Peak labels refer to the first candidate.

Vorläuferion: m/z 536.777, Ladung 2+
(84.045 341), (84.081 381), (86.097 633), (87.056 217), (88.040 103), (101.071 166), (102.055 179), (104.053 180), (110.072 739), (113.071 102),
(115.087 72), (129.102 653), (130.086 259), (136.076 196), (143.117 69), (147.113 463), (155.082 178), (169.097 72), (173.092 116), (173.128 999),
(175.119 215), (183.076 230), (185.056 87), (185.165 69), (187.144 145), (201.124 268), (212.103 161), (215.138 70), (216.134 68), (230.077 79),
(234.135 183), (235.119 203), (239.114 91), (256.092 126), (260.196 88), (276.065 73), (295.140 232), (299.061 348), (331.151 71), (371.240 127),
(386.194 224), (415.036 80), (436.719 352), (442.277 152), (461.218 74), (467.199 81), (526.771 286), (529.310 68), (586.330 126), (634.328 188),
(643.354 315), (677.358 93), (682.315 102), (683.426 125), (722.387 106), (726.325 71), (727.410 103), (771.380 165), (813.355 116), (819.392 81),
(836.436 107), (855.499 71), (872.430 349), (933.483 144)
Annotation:
84.045,imm. E-H2O
84.081,imm. K-NH3
86.097,imm. L/I
87.056,imm. N
102.055,imm. E
104.053,imm. M
110.072,imm. H
129.102,y1-H2O
130.086,y1-NH3
147.113,y1
173.128,a2
187.144,IT-CO internal
201.124,b2
215.138,IT internal
239.114,TH internal
260.196,y2
386.194,y6++
436.719,y7++
634.328,y5
682.315,b6
771.380,y6
813.355,b7
872.430,y7
Interpretation: SITHNEMLK
Posterior probability: 0.99
Modifications: none
Theoretical neutral mass: 1071.5383 Da
Bond coverage: 6 of 8
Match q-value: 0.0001
Protein: Thioredoxin family protein (GL50803_009045, A8BXY7)
Organism: Giardia intestinalis
Measured neutral mass: 1071.539 Da
Order not fixed by the main ion series: S1-I2, N5-E6

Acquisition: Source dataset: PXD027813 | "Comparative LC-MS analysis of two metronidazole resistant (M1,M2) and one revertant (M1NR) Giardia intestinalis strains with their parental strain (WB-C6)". Sample source (organism): Giardia lamblia ATCC 50803. Sample conditions: material: trophozoite cells; medium: TYI-S-33; strain: WB-C6; genotype: parental, metronidazole sensitive. The proteins had been digested by trypsin. Spectra from Q Exactive Plus, fragmentation method HCD.